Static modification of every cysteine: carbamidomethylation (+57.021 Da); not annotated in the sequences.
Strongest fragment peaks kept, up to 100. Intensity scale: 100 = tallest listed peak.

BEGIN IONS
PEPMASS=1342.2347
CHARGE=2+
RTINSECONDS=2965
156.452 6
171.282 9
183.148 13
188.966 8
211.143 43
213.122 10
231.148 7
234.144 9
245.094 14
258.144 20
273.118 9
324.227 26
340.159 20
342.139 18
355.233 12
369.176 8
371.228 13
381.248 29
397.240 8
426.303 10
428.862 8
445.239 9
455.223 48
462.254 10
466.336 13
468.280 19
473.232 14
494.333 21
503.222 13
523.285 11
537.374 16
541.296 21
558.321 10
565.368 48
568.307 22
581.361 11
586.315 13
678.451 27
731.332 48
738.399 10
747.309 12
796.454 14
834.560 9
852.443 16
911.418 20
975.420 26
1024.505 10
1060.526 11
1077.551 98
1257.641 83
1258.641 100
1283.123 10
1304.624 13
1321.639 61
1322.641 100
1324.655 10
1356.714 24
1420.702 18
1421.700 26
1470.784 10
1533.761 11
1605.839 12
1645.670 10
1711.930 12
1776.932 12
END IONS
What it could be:
1. LSQSGLPLIGLAIVPM[Oxidation]PGANYLDISK, very likely, 90%
Modified residues: oxidation on M16
Formula: C122H203N29O36S
Matched intensity: 57%
Backbone bonds with an ion: 10 of 25
Protein: Acriflavin resistance protein (Fjoh_2940, A5FFQ9)
Residues: 273-298
Precursor neutral mass: 2682.455 Da
Order not shown by the fragments: L1-G5, P7-L8, I9-I13, P15-M16, P17-A19, Y21-L22, D23-I24, S25-K26
Peak identities: 1258.641 (y12-CH4SO isotope), 1077.551 (y10), 1257.641 (y12-CH4SO), 1321.639 (y12), 565.368 (int(PLIGLA)), 455.223 (b5-H2O), 381.248 (int(GLPL)), 1421.700 (y13 isotope), 324.227 (int(LPL)), 1356.714 (y13-CH4SO), 568.307 (b6-H2O), 494.333 (int(PLIGL)), 340.159 (int(PGAN)), 258.144 (int(SGL)), 1420.702 (y13), 852.443 (y7), 796.454 (b8), 473.232 (b5), 586.315 (b6), 503.222 (int(PGANY)), 1304.624 (y12-NH3), 355.233 (int(IGLA)), 1060.526 (y10-NH3), 558.321 (a6), 738.399 (y6), 462.254 (y4), 445.239 (a5), 273.118 (int(QSG)), 234.144 (y2)

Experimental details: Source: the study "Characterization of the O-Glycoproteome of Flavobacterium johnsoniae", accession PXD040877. Organism: Flavobacterium johnsoniae UW101. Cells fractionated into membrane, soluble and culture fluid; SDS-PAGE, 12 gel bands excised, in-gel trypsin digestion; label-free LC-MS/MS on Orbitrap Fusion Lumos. Sample conditions: strain: UW101; material: soluble fraction; extract: SDS-PAGE gel bands, trypsin digest. Proteolysis: trypsin. Data were collected on Orbitrap Fusion Lumos.